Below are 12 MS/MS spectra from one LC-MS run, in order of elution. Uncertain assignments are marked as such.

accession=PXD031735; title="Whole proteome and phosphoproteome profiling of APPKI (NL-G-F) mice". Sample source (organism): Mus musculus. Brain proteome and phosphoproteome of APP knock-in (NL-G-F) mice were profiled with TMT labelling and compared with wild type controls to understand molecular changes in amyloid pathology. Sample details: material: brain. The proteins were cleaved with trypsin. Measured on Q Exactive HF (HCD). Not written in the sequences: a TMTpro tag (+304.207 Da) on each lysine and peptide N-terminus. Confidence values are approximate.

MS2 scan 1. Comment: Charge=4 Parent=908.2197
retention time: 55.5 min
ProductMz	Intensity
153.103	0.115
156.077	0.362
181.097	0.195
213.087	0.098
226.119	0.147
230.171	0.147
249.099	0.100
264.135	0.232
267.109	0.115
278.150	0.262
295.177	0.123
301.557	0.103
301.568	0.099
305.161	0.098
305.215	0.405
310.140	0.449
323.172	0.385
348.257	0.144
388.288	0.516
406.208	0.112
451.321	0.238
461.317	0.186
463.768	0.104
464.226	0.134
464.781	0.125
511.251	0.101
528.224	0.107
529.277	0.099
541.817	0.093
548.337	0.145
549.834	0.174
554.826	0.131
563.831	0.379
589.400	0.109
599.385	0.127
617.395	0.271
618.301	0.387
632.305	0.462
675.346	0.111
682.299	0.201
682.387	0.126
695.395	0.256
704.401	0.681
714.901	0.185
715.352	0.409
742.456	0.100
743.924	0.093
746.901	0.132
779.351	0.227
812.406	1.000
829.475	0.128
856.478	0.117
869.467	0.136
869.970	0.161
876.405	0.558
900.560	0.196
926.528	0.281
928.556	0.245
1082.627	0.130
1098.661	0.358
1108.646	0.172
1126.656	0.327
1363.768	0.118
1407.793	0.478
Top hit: RPTTPAPTPTT[Phospho]PPQPPDPSKPPPGPM[Oxidation]QH at M+1 (likely); RPTTPAPTPT[Phospho]TPPQPPDPSKPPPGPM[Oxidation]QH at M+1 (unlikely)
Too few site-determining ions to place the modification firmly.
Organism: Mus musculus; Precursor neutral mass: 3628.850 Da (M+1 peak)
Identified fragments (top candidate): [(156.08, "y1 +H"), (528.22, "y4 +PM[Oxidation]Q"), (682.30, "y6 +PG"), (779.35, "y7 +P"), (876.41, "y8 +P"), (746.90, "y11 2+ +PSK"), (461.32, "b1 +R"), (928.56, "b6"), (464.78, "b6 2+"), (1126.66, "b8 +PT"), (563.83, "b8 2+"), (267.11, "y2-NH3"), (464.23, "y4-CH4SO"), (618.30, "y6-CH4SO"), (715.35, "y7-CH4SO"), (812.41, "y8-CH4SO"), (714.90, "y11-CH4SO 2+"), (742.46, "b4-H2O"), (1108.65, "b8-H2O"), (554.83, "b8-H2O 2+"), (1407.79, "b11-H3PO4"), (704.40, "b11-H3PO4 2+"), (900.56, "a6"), (1098.66, "a8"), (310.14, "int(PPD)"), (323.17, "int(PPQ)"), (599.39, "int(PSK-H2O)"), (617.40, "int(PSK)"), (632.31, "int(PPQPPD)"), (829.48, "int(PDPSK)"), (926.53, "int(PPDPSK)"), (305.22, "tag ion")]

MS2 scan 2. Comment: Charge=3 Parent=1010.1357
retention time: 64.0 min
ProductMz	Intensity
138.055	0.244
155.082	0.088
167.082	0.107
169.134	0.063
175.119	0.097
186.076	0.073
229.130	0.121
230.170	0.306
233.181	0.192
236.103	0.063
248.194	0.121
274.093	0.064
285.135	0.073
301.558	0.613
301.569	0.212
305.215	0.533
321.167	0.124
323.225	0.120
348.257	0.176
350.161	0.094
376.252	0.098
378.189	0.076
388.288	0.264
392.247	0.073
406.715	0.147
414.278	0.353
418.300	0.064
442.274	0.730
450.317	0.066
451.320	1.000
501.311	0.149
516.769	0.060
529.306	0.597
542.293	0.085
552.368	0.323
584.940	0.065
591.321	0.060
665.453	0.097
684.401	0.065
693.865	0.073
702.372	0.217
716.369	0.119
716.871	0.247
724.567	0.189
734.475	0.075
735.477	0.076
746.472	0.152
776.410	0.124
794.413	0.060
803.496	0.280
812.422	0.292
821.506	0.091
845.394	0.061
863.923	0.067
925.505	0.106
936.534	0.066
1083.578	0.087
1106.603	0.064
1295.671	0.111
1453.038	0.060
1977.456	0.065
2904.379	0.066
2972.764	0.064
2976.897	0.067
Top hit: HSPGEITGPGGHFM[Oxidation]TS[Phospho]DSS[Phospho]LTK at M+1 (possible); HSPGEITGPGGHFM[Oxidation]T[Phospho]SDSS[Phospho]LTK at M+1 (unlikely); HSPGEITGPGGHFM[Oxidation]TS[Phospho]DS[Phospho]SLTK at M+1 (unlikely); HSPGEITGPGGHFM[Oxidation]T[Phospho]SDS[Phospho]SLTK at M+1 (unlikely)
Too few site-determining ions to place the modification firmly.
Organism: Mus musculus; Precursor neutral mass: 3027.385 Da (M+1 peak)
Identified fragments (top candidate): [(451.32, "y1 +K"), (552.37, "y2 +T"), (665.45, "y3 +L"), (442.27, "b1 +H"), (529.31, "b2 +S"), (812.42, "b5 +PGE"), (406.72, "b5 2+"), (925.51, "b6 +I"), (1083.58, "b8 +TG"), (542.29, "b8 2+"), (716.37, "b12 2+"), (734.48, "y4-H3PO4"), (821.51, "y5-H3PO4"), (936.53, "y6-H3PO4"), (794.41, "b5-H2O"), (414.28, "a1"), (501.31, "a2"), (155.08, "int(PG)"), (285.14, "int(HF)"), (305.22, "tag ion"), (716.87, "b12 2+ iso1"), (735.48, "y4-H3PO4 iso1")]

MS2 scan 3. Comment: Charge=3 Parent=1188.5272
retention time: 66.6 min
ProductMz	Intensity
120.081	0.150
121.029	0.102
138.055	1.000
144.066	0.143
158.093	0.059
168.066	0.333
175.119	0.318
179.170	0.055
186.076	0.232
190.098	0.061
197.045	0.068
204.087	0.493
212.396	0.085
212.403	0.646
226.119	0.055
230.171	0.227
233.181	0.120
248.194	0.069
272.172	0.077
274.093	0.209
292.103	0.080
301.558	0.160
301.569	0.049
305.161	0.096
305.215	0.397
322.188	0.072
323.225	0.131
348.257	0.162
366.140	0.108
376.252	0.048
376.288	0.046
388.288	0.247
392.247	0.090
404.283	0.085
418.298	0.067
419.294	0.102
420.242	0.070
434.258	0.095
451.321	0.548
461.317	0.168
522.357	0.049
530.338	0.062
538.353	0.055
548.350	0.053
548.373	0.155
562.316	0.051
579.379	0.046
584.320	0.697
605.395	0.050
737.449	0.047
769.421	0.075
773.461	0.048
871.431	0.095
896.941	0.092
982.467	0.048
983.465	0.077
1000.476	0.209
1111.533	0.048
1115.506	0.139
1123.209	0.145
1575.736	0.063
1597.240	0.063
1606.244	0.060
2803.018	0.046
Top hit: RSPQGS[Phospho]S[Phospho]ESTSSDKEDDEATDYVFR at M+2 (unlikely); RSPQGS[Phospho]SESTSS[Phospho]DKEDDEATDYVFR at M+2 (unlikely); RSPQGSS[Phospho]ESTSS[Phospho]DKEDDEATDYVFR at M+2 (unlikely); RSPQGS[Phospho]SES[Phospho]TSSDKEDDEATDYVFR at M+2 (unlikely)
Too few site-determining ions to place the modification firmly.
Precursor neutral mass: 3562.560 Da (M+2 peak)
Identified fragments (top candidate): [(175.12, "y1 +R"), (322.19, "y2 +F"), (584.32, "y4 +YV"), (871.43, "y7 +ATD"), (1000.48, "y8 +E"), (1115.51, "y9 +D"), (461.32, "b1 +R"), (548.35, "b2 +S"), (773.46, "b4 +PQ"), (158.09, "y1-NH3"), (305.16, "y2-NH3"), (982.47, "y8-H2O"), (530.34, "b2-H2O"), (120.08, "immonium F"), (305.22, "tag ion"), (983.47, "y8-H2O iso1")]

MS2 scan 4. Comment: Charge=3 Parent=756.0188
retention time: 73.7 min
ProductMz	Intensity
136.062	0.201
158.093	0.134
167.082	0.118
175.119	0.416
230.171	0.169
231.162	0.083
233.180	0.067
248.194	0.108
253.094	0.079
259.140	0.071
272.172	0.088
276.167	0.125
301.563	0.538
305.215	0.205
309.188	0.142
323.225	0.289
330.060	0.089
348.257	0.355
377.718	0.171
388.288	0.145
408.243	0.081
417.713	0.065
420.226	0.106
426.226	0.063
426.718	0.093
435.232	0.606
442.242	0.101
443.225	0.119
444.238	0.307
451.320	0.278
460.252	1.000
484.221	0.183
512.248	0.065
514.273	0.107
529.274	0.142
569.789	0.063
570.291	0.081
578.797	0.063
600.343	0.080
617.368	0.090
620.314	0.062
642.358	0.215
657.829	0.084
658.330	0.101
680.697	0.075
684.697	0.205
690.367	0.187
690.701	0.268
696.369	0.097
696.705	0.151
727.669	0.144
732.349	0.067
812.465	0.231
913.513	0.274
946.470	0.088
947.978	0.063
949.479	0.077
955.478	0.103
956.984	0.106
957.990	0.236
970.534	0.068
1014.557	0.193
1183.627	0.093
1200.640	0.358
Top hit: RSS[Phospho]HDWTTGLLS[Phospho]PSTR at M+1 (possible); RS[Phospho]SHDWTTGLLS[Phospho]PSTR at M+1 (unlikely)
Too few site-determining ions to place the modification firmly.
Organism: Mus musculus; Precursor neutral mass: 2265.035 Da (M+1 peak)
Identified fragments (top candidate): [(175.12, "y1 +R"), (276.17, "y2 +T"), (460.25, "y4 +PS"), (231.16, "b1 2+ +R"), (484.22, "b5 2+"), (158.09, "y1-NH3"), (259.14, "y2-NH3"), (442.24, "y4-H2O"), (443.23, "y4-NH3"), (529.27, "y5-H3PO4"), (642.36, "y6-H3PO4"), (812.47, "y8-H3PO4"), (913.51, "y9-H3PO4"), (1014.56, "y10-H3PO4"), (1200.64, "y11-H3PO4"), (617.37, "b3-H3PO4"), (309.19, "b3-H3PO4 2+"), (377.72, "b4-H3PO4 2+"), (435.23, "b5-H3PO4 2+"), (578.80, "b7-H3PO4 2+"), (657.83, "b9-H3PO4 2+"), (253.09, "int(HD)"), (305.22, "tag ion"), (658.33, "b9-H3PO4 2+ iso1")]

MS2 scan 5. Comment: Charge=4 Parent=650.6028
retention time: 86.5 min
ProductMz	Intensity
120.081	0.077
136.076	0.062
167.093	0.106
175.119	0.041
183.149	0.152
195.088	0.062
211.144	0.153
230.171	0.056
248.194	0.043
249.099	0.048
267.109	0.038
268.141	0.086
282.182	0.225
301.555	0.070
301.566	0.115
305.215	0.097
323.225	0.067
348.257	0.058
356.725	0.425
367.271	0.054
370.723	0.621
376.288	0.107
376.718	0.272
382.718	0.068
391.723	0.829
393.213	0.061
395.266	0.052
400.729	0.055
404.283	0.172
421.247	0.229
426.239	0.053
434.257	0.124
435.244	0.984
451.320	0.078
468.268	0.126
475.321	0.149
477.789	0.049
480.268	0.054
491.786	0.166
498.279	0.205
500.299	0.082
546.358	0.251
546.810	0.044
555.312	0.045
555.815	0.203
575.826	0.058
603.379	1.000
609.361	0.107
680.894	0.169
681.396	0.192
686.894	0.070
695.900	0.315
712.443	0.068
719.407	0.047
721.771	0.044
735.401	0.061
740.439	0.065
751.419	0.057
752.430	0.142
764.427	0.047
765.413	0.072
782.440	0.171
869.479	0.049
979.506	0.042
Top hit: VAAGHELQPLAIVDQRPS[Phospho]SRA (unlikely); VAAGHELQPLAIVDQRPSS[Phospho]RA (unlikely)
Too few site-determining ions to place the modification firmly.
Precursor neutral mass: 2598.382 Da
Identified fragments (top candidate): [(404.28, "b1 +V"), (475.32, "b2 +A"), (546.36, "b3 +A"), (603.38, "b4 +G"), (740.44, "b5 +H"), (370.72, "b5 2+"), (869.48, "b6 +E"), (435.24, "b6 2+"), (491.79, "b7 2+ +L"), (555.82, "b8 2+ +Q"), (426.24, "b6-H2O 2+"), (546.81, "b8-H2O 2+"), (376.29, "a1"), (712.44, "a5"), (282.18, "int(PLA)"), (395.27, "int(PLAI)"), (609.36, "int(PLAIVD)"), (305.22, "tag ion")]

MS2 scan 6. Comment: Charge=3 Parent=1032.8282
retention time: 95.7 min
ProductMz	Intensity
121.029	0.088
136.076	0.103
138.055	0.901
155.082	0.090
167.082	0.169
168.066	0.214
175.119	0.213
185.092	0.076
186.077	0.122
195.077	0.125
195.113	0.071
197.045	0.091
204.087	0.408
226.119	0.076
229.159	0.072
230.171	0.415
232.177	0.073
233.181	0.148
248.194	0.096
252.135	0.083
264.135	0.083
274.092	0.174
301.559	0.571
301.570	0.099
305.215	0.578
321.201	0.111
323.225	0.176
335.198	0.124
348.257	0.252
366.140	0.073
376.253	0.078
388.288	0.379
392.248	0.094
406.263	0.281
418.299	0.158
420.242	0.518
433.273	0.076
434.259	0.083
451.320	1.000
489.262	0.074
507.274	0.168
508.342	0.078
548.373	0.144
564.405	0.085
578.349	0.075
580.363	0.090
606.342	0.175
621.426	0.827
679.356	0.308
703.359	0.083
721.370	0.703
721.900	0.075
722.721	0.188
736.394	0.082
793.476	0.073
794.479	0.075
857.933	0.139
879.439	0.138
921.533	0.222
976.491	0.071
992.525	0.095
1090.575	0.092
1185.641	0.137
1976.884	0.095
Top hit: DSVN[Deamidated]GT[Phospho]LARS[Phospho]SLEDTYGAGDGLK at M+1 (probable)
Molecular formula: C112[13C]14H207N29[15N]4O52P2; Explained intensity: 39%; Organism: Mus musculus; Precursor neutral mass: 3095.463 Da (M+1 peak); Stretches of unproven order: G5-D14, T15-Y16, G17-A18, G19-D20
Identified fragments: [(451.32, "y1 +K"), (564.41, "y2 +L"), (621.43, "y3 +G"), (793.48, "y5 +GD"), (921.53, "y7 +GA"), (1185.64, "y9 +TY"), (420.24, "b1 +D"), (507.27, "b2 +S"), (606.34, "b3 +V"), (721.37, "b4 +N[Deamidated]"), (489.26, "b2-H2O"), (703.36, "b4-H2O"), (392.25, "a1"), (578.35, "a3"), (366.14, "int(T[Phospho]LA)"), (136.08, "immonium Y"), (305.22, "tag ion"), (794.48, "y5 iso1")]

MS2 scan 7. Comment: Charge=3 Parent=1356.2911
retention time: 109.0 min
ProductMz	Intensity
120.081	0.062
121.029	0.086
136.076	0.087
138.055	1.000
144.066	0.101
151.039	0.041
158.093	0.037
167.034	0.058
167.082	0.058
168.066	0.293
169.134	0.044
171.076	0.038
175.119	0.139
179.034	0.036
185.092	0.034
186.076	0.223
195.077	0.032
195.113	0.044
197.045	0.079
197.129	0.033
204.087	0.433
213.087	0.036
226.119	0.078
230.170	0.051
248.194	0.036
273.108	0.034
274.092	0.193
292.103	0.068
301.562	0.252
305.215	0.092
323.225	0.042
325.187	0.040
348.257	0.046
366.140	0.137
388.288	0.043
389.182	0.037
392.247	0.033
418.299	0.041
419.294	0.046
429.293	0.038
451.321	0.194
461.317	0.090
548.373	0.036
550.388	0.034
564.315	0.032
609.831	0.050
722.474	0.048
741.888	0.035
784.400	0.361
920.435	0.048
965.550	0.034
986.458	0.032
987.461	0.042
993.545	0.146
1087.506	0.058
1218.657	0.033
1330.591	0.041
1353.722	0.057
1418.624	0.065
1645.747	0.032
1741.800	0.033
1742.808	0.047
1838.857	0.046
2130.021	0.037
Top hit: no reliable match
Precursor neutral mass: 4065.851 Da

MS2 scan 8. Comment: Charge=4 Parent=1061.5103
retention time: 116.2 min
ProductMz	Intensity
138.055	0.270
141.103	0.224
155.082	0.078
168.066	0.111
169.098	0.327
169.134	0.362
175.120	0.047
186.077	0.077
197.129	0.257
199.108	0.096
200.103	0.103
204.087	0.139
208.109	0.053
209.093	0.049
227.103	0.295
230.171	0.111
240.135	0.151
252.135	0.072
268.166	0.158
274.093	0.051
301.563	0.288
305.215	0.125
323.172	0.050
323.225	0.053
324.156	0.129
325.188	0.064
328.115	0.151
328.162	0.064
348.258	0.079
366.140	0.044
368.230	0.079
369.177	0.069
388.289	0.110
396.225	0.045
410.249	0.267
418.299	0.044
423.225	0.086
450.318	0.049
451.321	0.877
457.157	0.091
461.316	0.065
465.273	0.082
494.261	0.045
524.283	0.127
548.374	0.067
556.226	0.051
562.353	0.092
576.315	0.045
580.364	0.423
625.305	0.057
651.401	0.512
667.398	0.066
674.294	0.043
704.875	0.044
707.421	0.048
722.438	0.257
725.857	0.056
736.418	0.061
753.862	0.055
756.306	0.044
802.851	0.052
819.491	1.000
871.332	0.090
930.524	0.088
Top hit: RHS[Phospho]SSGS[Phospho]LAWAPDDEVEADVVPEPVAGAQPAAEK at M+2 (unlikely); RHS[Phospho]SS[Phospho]GSLAWAPDDEVEADVVPEPVAGAQPAAEK at M+2 (unlikely); RHSSS[Phospho]GS[Phospho]LAWAPDDEVEADVVPEPVAGAQPAAEK at M+2 (unlikely); RHS[Phospho]S[Phospho]SGSLAWAPDDEVEADVVPEPVAGAQPAAEK at M+2 (unlikely)
Too few site-determining ions to place the modification firmly.
Precursor neutral mass: 4242.012 Da (M+2 peak)
Identified fragments (top candidate): [(451.32, "y1 +K"), (580.36, "y2 +E"), (651.40, "y3 +A"), (722.44, "y4 +A"), (819.49, "y5 +P"), (410.25, "y5 2+"), (461.32, "b1 +R"), (674.29, "b9 2+"), (802.85, "b11 2+ +WA"), (562.35, "y2-H2O"), (930.52, "y6-NH3"), (465.27, "y6-H2O 2+"), (667.40, "b3-H3PO4"), (625.31, "b9-H3PO4 2+"), (753.86, "b11-H3PO4 2+"), (141.10, "int(AP-CO)"), (169.10, "int(AP)"), (169.13, "int(VP-CO)"), (197.13, "int(VP)"), (199.11, "int(PE-CO)"), (200.10, "int(AQ)"), (209.09, "int(PE-H2O)"), (227.10, "int(PE)"), (240.14, "int(PAA)"), (268.17, "int(PVA)"), (324.16, "int(PEP)"), (325.19, "int(PVAG)"), (328.12, "int(PDD)"), (328.16, "int(AGAQ)"), (369.18, "int(PAAE)"), (396.23, "int(PVAGA)"), (423.23, "int(VPEP)"), (457.16, "int(PDDE)"), (494.26, "int(PEPVA)"), (524.28, "int(PVAGAQ)"), (556.23, "int(PDDEV)"), (305.22, "tag ion")]

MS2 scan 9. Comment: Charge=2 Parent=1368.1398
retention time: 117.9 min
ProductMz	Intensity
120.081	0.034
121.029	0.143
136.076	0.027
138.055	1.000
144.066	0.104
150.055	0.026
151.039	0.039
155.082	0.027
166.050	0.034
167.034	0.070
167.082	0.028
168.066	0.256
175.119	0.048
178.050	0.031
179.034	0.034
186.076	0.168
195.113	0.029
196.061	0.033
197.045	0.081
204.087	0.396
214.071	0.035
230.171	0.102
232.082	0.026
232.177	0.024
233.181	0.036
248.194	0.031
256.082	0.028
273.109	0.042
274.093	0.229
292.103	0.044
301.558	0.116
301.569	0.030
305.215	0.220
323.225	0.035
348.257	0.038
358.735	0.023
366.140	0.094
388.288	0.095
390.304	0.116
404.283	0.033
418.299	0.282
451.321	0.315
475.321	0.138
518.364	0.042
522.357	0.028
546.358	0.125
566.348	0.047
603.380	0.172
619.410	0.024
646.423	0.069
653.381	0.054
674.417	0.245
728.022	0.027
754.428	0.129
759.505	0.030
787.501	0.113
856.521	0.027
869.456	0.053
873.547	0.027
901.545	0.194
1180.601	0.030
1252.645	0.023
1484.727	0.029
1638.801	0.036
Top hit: LGAGALNPGS[Phospho]YAS[Phospho]LEDTSDK at M+1 (possible); LGAGALNPGSY[Phospho]AS[Phospho]LEDTSDK at M+1 (unlikely); LGAGALNPGS[Phospho]Y[Phospho]ASLEDTSDK at M+1 (unlikely)
Too few site-determining ions to place the modification firmly.
Organism: Mus musculus; Precursor neutral mass: 2734.265 Da (M+1 peak)
Identified fragments (top candidate): [(451.32, "y1 +K"), (566.35, "y2 +D"), (653.38, "y3 +S"), (754.43, "y4 +T"), (869.46, "y5 +D"), (418.30, "b1 +L"), (475.32, "b2 +G"), (546.36, "b3 +A"), (603.38, "b4 +G"), (674.42, "b5 +A"), (787.50, "b6 +L"), (901.55, "b7 +N"), (1180.60, "y8-H3PO4"), (390.30, "a1"), (518.36, "a3"), (646.42, "a5"), (759.51, "a6"), (873.55, "a7"), (136.08, "immonium Y"), (305.22, "tag ion")]

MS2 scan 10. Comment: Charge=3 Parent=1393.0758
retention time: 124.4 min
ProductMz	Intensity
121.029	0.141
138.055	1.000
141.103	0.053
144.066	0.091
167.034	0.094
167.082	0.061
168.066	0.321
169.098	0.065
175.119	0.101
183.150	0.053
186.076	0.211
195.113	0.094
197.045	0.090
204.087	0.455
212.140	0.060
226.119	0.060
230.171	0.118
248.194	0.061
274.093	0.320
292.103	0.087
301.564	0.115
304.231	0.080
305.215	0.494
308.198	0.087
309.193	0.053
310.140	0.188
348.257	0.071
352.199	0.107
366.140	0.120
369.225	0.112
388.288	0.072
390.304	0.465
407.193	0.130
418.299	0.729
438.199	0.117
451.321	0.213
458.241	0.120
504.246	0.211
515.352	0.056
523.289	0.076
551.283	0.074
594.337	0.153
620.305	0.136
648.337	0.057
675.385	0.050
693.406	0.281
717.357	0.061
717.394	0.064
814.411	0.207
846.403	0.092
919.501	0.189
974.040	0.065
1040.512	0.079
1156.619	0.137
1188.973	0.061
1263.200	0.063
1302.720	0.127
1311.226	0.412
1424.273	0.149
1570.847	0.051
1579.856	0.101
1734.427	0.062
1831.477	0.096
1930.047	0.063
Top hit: LPPPPDQLS[Phospho]PEPPLPAAQPLTSASTLTRPEVPQPPR at M+1 (likely); LPPPPDQ[Deamidated]LS[Phospho]PEPPLPAAQPLTSASTLTRPEVPQPPR (unlikely)
The 1 Da shift has two readings: isotope or deamidation.
Organism: Mus musculus; Precursor neutral mass: 4176.206 Da (M+1 peak)
Identified fragments (top candidate): [(175.12, "y1 +R"), (369.23, "y3 +PP"), (594.34, "y5 +PQ"), (693.41, "y6 +V"), (919.50, "y8 +PE"), (974.04, "y18 2+"), (1311.23, "y25 2+"), (1424.27, "y27 2+ +PE"), (418.30, "b1 +L"), (515.35, "b2 +P"), (352.20, "y3-NH3"), (1930.05, "y18-NH3"), (1302.72, "y25-NH3 2+"), (1831.48, "b32-H2O 2+"), (390.30, "a1"), (308.20, "int(PPL)"), (310.14, "int(PPD)"), (407.19, "int(PPPD)"), (438.20, "int(PPDQ)"), (504.25, "int(PPPPD)"), (551.28, "int(PPDQL)"), (648.34, "int(PPPDQL)"), (305.22, "tag ion")]

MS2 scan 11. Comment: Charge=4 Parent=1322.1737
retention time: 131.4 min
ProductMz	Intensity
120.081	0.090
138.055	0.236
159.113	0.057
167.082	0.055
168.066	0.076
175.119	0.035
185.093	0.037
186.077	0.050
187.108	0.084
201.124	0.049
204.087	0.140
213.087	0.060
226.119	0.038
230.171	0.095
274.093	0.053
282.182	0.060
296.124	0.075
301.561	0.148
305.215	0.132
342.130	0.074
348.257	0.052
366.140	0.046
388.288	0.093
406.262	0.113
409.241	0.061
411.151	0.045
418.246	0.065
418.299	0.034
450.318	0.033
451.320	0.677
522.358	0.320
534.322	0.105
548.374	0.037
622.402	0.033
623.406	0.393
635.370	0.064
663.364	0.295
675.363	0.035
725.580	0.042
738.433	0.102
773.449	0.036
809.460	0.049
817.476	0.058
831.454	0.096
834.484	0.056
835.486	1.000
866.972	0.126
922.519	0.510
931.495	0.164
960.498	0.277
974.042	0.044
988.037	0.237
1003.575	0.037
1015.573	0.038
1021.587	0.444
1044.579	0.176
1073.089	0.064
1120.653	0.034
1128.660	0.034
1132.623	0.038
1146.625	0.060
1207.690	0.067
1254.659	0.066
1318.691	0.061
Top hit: TQEPAEPQKDELLGFTDQSFS[Phospho]PEDAESLSVLSVVSPDTAK at M+1 (possible); TQEPAEPQKDELLGFTDQSFSPEDAESLS[Phospho]VLSVVSPDTAK at M+1 (unlikely); TQEPAEPQKDELLGFTDQSFSPEDAES[Phospho]LSVLSVVSPDTAK at M+1 (unlikely); TQEPAEPQKDELLGFTDQS[Phospho]FSPEDAESLSVLSVVSPDTAK at M+1 (unlikely)
Too few site-determining ions to place the modification firmly.
Organism: Mus musculus; Precursor neutral mass: 5284.666 Da (M+1 peak)
Identified fragments (top candidate): [(451.32, "y1 +K"), (522.36, "y2 +A"), (623.41, "y3 +T"), (738.43, "y4 +D"), (835.49, "y5 +P"), (418.25, "y5 2+"), (922.52, "y6 +S"), (1021.59, "y7 +V"), (1120.65, "y8 +V"), (1207.69, "y9 +S"), (406.26, "b1 +T"), (534.32, "b2 +Q"), (663.36, "b3 +E"), (831.45, "b5 +PA"), (960.50, "b6 +E"), (809.46, "b9 2+ +PQK"), (866.97, "b10 2+ +D"), (931.50, "b11 2+ +E"), (988.04, "b12 2+ +L"), (1044.58, "b13 2+ +L"), (1073.09, "b14 2+ +G"), (1146.63, "b15 2+ +F"), (1254.66, "b17 2+ +TD"), (1318.69, "b18 2+ +Q"), (817.48, "y5-H2O"), (409.24, "y5-H2O 2+"), (1003.58, "y7-H2O"), (635.37, "a3"), (159.11, "int(SV-CO)"), (167.08, "int(SP-H2O)"), (185.09, "int(SP)"), (187.11, "int(SV)"), (201.12, "int(SL)"), (213.09, "int(PD)"), (226.12, "int(PQ)"), (342.13, "int(PED)"), (773.45, "int(PQKD)"), (1015.57, "int(PQKDEL)"), (120.08, "immonium F"), (305.22, "tag ion")]

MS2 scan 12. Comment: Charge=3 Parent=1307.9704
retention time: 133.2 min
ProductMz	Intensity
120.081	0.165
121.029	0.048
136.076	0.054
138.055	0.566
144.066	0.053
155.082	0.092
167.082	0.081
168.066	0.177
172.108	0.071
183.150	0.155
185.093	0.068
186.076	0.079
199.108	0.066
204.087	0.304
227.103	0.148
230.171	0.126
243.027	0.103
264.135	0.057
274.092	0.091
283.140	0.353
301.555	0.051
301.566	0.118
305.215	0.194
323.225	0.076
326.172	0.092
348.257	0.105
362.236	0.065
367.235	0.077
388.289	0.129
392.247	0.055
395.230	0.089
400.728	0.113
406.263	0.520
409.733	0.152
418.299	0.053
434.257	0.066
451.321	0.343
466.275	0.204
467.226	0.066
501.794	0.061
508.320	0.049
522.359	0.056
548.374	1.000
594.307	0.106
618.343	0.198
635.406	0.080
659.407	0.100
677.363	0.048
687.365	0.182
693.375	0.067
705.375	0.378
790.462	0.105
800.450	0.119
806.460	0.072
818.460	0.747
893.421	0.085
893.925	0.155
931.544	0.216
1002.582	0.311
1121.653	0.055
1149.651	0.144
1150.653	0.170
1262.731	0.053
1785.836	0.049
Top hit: TPDSLIAFIPGQPS[Phospho]PIPEVS[Phospho]EESEEEEPK at M+2 (unlikely); TPDSLIAFIPGQPS[Phospho]PIPEVSEES[Phospho]EEEEPK at M+2 (unlikely); TPDSLIAFIPGQPSPIPEVS[Phospho]EES[Phospho]EEEEPK at M+2 (unlikely)
Too few site-determining ions to place the modification firmly.
Organism: Mus musculus; Precursor neutral mass: 3920.889 Da (M+2 peak)
Identified fragments (top candidate): [(451.32, "y1 +K"), (548.37, "y2 +P"), (806.46, "y4 +EE"), (406.26, "b1 +T"), (618.34, "b3 +PD"), (705.38, "b4 +S"), (818.46, "b5 +L"), (931.54, "b6 +I"), (1002.58, "b7 +A"), (1149.65, "b8 +F"), (1262.73, "b9 +I"), (659.41, "y3-H2O"), (687.37, "b4-H2O"), (800.45, "b5-H2O"), (790.46, "a5"), (1121.65, "a8"), (155.08, "int(PG)"), (199.11, "int(PE-CO)"), (227.10, "int(PE)"), (283.14, "int(PGQ)"), (326.17, "int(PEV)"), (120.08, "immonium F"), (305.22, "tag ion"), (1150.65, "b8 iso1")]